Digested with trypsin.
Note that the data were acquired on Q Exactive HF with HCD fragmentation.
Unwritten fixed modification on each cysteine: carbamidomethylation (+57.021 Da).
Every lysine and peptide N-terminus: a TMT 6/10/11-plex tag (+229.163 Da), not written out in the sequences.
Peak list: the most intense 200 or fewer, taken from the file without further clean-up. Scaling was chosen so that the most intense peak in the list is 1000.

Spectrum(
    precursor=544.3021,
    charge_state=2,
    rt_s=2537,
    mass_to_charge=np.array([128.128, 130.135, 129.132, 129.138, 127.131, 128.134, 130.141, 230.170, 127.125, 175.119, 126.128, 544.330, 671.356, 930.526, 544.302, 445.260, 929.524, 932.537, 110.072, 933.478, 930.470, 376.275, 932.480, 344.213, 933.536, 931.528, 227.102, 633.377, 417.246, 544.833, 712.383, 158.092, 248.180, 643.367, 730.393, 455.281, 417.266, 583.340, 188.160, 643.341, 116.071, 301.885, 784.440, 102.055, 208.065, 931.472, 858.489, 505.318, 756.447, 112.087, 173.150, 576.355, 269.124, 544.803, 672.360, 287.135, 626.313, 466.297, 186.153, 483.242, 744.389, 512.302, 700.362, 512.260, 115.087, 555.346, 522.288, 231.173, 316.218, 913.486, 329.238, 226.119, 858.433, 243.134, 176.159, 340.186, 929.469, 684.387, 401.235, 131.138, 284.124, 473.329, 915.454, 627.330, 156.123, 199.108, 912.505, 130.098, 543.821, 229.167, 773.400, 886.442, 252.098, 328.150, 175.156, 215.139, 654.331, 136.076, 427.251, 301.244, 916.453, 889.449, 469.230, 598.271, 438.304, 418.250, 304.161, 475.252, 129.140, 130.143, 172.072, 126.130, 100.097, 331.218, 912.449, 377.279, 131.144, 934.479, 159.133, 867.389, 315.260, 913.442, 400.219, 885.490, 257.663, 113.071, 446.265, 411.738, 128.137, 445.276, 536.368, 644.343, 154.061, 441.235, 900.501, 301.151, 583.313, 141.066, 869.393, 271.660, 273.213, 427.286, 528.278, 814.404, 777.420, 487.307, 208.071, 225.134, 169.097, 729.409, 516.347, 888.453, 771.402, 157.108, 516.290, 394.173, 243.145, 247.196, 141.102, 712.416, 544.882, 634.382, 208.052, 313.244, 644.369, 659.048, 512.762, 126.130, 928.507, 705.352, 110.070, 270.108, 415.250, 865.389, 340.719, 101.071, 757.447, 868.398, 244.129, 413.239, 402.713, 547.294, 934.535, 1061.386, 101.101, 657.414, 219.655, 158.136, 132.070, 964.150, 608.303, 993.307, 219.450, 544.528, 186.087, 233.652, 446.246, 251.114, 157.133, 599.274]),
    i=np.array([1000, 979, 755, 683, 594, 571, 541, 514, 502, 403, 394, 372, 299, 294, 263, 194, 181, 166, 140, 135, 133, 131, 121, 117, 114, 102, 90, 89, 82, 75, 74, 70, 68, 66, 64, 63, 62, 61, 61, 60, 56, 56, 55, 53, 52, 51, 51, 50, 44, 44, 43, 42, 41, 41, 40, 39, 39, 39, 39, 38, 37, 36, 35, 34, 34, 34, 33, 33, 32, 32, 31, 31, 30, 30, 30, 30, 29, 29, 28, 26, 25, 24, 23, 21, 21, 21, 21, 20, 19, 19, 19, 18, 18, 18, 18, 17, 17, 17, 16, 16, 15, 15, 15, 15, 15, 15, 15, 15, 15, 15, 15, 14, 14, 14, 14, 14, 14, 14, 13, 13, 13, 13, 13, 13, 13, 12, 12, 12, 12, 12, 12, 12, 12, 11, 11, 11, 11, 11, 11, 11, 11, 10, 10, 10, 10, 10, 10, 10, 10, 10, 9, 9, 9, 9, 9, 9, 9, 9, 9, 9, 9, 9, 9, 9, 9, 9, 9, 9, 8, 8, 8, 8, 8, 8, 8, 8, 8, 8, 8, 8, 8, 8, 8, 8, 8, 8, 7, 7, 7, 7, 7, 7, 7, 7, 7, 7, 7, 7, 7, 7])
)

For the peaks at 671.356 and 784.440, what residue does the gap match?
Gap of 113.084 observed, consistent with residue mass 113.084 for leucine or isoleucine (L/I).

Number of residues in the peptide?
7 residues in total.

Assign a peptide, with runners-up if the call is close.
NTPEIER
Estimated confidence: good, 90%
Alternatives: n/a

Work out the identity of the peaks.
128.128  reporter
130.135  reporter
129.132  reporter
129.138  reporter
127.131  reporter
128.134  reporter
130.141  reporter
230.170  intact tag
127.125  reporter
175.119  y1
126.128  reporter
671.356  b4
544.302  precursor^2
445.260  b2
344.213  b1
417.246  y3
158.092  y1-NH3
417.266  a2
643.341  y5
784.440  b5
102.055  imm. E
756.447  a5
112.087  imm. R-NH3
544.803  precursor^2 iso1
672.360  b4 iso1
287.135  y2-NH3
626.313  y5-NH3
744.389  y6
231.173  intact tag iso1
316.218  a1
913.486  b6
340.186  PEI internal
131.138  reporter
328.150  TPE internal
654.331  b4-NH3
427.251  b2-H2O
469.230  PEIE internal
418.250  y3 iso1
304.161  y2
129.140  reporter
130.143  reporter
126.130  reporter
131.144  reporter
400.219  y3-NH3
885.490  a6
446.265  b2 iso1
128.137  reporter
644.343  y5 iso1
441.235  TPEI internal
528.278  y4-H2O
157.108  y1-H2O
126.130  reporter
757.447  a5 iso1

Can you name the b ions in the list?
b1, b2, b4, b5 and b6.

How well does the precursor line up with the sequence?
Calculated m/z: 544.3009; error: +2.2 ppm.